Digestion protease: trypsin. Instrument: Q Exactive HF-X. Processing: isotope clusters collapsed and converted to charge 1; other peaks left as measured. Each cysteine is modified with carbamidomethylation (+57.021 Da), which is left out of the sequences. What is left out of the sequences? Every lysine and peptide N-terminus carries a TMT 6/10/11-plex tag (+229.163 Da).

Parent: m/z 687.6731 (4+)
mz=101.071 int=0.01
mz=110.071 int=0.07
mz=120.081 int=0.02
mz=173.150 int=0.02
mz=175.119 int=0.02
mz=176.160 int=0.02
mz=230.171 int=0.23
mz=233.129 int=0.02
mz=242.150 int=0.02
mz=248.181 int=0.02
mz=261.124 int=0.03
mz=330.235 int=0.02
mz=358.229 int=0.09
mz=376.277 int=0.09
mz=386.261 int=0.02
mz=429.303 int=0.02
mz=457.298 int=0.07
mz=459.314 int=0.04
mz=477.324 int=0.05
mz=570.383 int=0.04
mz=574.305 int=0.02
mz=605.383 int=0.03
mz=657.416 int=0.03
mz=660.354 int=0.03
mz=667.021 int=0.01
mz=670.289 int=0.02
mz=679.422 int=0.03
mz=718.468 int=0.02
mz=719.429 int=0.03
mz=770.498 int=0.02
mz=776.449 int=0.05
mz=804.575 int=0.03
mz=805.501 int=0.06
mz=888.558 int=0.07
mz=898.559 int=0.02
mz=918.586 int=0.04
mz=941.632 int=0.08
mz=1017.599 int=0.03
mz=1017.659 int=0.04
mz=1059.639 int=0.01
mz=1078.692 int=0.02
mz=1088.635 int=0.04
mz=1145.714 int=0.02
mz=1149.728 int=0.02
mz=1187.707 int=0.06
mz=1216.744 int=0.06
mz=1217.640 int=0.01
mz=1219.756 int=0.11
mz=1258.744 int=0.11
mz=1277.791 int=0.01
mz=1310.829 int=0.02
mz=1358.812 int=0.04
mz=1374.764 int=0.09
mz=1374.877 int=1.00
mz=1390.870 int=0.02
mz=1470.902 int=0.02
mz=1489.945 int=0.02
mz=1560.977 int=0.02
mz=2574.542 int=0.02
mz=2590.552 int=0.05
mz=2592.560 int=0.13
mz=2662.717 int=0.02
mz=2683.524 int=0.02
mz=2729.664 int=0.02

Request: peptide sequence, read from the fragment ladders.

The precursor m/z of 687.6731 at charge 4+ translates to a neutral mass of 2746.663 Da.

From a start of water plus a proton (19.018), the y ions read from the C-terminal end:
y1 376.277: +357.259 = K(+229.16)
y3 804.575: +428.298 = a gap, perhaps A + K(+229.16)
y4 941.632: +137.057 = H
y5 1078.692: +137.060 = H
y6 1149.728: +71.036 = A
y7 1277.791: +128.063 = Q
y8 1390.870: +113.079 = L/I
y9 1489.945: +99.075 = V
y10 1560.977: +71.032 = A
How far from the last y ion to MH+? 1186.69 = a stretch of undetermined residues

For the b series, read from the N-terminus and start from a proton (1.007):
b 888.558: +887.551 = a stretch of undetermined residues
b 1017.599: +129.041 = E
b 1088.635: +71.036 = A
b 1187.707: +99.072 = V
b 1258.744: +71.037 = A
b 1470.902: +212.158 = a gap, perhaps L/I + V

These singly charged ions give only part of the sequence: <887.551>EAVAVLQAHH<428.298>K. L is written for L/I.

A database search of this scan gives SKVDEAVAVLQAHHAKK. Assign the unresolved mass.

887.551: [TMT6plex]-SK[TMT6plex]VD, 887.548 by calculation
428.298: AK[TMT6plex], 428.295 by calculation
Whole peptide: calculated 2746.663 Da, measured 2746.663.

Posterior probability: 0.99
Annotation: 101.071 -> immonium Q | 110.071 -> immonium H | 230.171 -> cleaved tag | 376.277 -> y1 | 804.575 -> y3 | 888.558 -> b4 | 941.632 -> y4 | 1017.599 -> b5 | 1078.692 -> y5 | 1088.635 -> b6 | 1149.728 -> y6 | 1187.707 -> b7 | 1258.744 -> b8 | 1277.791 -> y7 | 1390.870 -> y8 | 1470.902 -> b10 | 1489.945 -> y9 | 1560.977 -> y10